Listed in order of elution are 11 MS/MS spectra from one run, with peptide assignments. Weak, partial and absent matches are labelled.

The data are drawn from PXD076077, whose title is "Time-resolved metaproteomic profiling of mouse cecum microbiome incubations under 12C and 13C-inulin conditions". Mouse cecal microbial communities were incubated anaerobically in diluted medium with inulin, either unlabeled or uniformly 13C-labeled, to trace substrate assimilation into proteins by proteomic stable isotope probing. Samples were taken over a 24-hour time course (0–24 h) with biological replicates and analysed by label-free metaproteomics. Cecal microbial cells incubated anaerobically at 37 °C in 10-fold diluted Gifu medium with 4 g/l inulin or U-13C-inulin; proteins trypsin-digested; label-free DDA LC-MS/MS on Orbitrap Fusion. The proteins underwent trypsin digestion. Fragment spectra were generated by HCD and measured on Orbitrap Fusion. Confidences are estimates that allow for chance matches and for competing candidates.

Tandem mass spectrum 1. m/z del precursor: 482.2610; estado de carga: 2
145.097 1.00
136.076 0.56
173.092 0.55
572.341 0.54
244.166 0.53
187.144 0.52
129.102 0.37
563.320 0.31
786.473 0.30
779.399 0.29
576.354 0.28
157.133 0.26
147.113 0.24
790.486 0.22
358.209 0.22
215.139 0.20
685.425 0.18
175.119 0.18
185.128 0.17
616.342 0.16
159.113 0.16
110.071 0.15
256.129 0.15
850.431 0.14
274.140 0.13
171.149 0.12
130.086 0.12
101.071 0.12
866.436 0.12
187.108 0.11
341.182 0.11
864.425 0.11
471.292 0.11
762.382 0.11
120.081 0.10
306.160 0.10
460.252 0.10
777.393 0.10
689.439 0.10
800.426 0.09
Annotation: 147.11: y1 +K; 563.32: y5; 779.40: y7 +TD; 850.43: y8 +A; 185.13: b2 +IA; 129.10: y1-H2O; 130.09: y1-NH3; 187.11: y2-NH3; 157.13: a2; 136.08: immonium Y
Candidate: IATDPYVGK
Estimated probability: 80%
Lower-ranked matches: none

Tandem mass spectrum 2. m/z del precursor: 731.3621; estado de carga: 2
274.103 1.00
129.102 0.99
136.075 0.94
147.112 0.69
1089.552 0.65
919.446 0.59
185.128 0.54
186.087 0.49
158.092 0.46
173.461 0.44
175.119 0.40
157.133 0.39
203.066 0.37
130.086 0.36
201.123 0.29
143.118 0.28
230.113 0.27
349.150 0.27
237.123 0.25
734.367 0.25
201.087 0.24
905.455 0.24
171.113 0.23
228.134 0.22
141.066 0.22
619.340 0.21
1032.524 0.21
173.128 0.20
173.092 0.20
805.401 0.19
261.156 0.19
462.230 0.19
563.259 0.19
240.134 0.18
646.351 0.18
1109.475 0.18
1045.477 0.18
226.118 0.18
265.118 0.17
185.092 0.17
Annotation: -
Candidate: none found

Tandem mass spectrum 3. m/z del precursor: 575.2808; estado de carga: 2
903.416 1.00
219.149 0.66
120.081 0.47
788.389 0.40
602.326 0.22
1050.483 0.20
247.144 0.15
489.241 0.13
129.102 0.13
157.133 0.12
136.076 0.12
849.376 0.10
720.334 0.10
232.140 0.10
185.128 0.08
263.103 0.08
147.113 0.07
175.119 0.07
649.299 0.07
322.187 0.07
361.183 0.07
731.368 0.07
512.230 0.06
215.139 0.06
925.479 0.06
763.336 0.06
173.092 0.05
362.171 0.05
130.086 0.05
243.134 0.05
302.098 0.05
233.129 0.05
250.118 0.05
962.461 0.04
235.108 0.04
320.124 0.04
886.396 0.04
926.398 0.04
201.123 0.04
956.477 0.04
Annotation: -
Candidate: unassigned

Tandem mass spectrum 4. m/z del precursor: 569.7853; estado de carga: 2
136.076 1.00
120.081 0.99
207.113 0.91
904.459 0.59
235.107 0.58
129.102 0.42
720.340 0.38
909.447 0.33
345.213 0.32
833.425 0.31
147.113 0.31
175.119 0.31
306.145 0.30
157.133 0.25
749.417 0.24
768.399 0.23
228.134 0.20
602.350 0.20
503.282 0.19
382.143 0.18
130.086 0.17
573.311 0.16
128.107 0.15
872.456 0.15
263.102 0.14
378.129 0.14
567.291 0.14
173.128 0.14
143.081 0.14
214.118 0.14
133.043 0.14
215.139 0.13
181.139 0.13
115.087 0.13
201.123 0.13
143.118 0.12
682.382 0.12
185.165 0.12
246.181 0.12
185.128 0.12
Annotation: -
Candidate: no confident match

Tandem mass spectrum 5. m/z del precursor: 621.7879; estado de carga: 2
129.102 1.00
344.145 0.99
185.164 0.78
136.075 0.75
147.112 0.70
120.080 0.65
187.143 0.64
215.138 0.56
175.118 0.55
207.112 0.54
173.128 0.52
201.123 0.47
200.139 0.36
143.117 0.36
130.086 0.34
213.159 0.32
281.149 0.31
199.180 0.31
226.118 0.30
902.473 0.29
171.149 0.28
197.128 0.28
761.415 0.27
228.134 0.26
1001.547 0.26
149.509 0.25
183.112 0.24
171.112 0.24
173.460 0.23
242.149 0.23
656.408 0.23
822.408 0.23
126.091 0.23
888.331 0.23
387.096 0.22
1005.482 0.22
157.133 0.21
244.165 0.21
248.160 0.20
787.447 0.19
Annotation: -
Candidate: unassigned

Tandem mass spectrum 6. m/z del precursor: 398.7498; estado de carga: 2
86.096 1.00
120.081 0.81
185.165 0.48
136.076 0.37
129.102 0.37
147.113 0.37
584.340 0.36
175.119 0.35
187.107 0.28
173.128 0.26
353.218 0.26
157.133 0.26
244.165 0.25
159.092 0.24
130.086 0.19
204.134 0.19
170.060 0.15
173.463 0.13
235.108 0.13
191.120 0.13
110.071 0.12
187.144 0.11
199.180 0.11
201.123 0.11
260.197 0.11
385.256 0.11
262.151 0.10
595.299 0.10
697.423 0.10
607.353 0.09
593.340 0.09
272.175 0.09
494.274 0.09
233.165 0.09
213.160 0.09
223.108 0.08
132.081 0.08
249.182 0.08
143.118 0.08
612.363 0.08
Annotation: 147.11: y1 +K; 244.17: y2 +P; 612.36: y6; 353.22: b4; 129.10: y1-H2O; 130.09: y1-NH3; 157.13: a2; 86.10: immonium L/I
Candidate: IAPAISPK
Estimated probability: 70%
Lower-ranked matches: none

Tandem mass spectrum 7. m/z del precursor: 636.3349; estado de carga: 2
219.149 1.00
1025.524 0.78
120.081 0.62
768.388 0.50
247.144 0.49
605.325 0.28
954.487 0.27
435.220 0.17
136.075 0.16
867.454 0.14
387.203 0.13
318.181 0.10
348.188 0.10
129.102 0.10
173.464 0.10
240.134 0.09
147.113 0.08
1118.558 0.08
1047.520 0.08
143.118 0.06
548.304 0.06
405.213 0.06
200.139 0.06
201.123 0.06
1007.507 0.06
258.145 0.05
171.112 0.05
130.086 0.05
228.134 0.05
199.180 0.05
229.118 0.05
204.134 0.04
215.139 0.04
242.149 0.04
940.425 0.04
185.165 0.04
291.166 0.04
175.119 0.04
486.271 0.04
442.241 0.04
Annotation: 147.11: y1 +K; 204.13: y2 +G; 1025.52: y9; 247.14: b2 +FV; 954.49: b8; 129.10: y1-H2O; 130.09: y1-NH3; 1007.51: y9-H2O; 219.15: a2; 240.13: KE-H2O internal; 258.15: KE internal; 120.08: immonium F; 136.08: immonium Y
Candidate: FVSSKEIYNGK
Estimated probability: 70%
Lower-ranked matches: none

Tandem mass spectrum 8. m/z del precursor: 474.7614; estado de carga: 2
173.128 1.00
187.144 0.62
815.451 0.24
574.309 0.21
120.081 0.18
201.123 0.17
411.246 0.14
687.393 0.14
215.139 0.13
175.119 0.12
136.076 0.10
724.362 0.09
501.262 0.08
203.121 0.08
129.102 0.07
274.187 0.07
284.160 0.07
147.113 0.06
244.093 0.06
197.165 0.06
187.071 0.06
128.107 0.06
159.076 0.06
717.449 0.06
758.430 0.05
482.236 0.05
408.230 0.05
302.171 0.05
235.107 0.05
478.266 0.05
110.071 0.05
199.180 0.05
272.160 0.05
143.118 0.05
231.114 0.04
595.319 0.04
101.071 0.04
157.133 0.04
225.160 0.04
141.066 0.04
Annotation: -
Candidate: unassigned

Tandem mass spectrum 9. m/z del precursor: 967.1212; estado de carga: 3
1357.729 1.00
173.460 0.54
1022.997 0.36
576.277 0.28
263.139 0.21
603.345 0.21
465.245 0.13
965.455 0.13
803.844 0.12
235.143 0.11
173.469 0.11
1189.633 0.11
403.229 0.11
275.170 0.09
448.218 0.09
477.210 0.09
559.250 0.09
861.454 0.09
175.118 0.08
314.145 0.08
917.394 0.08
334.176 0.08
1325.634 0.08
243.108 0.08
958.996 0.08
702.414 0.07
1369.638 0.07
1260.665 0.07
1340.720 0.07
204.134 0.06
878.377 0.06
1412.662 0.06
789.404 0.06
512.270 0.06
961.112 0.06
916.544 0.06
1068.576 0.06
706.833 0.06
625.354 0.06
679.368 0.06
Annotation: -
Candidate: unassigned

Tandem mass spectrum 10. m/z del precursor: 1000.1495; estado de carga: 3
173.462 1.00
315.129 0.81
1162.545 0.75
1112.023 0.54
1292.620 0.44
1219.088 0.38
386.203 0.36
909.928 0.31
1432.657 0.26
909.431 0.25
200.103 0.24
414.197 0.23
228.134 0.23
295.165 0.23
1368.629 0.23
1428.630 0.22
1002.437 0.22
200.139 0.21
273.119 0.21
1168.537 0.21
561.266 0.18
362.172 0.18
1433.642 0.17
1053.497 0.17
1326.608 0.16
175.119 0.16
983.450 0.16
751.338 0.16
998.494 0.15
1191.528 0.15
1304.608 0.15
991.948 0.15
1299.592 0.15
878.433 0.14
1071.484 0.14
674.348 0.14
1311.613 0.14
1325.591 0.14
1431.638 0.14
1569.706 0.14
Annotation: -
Candidate: no peptide assigned

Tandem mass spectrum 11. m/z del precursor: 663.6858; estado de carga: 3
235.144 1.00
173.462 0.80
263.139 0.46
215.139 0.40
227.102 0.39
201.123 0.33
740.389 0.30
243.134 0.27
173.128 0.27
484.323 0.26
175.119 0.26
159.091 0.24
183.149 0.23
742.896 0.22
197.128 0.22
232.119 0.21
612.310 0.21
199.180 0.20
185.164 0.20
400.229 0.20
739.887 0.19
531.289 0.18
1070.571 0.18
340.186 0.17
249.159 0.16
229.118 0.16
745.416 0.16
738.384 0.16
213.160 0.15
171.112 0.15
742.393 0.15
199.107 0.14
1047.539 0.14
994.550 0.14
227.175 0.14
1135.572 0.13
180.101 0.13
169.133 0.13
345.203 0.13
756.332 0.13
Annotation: -
Candidate: no reliable match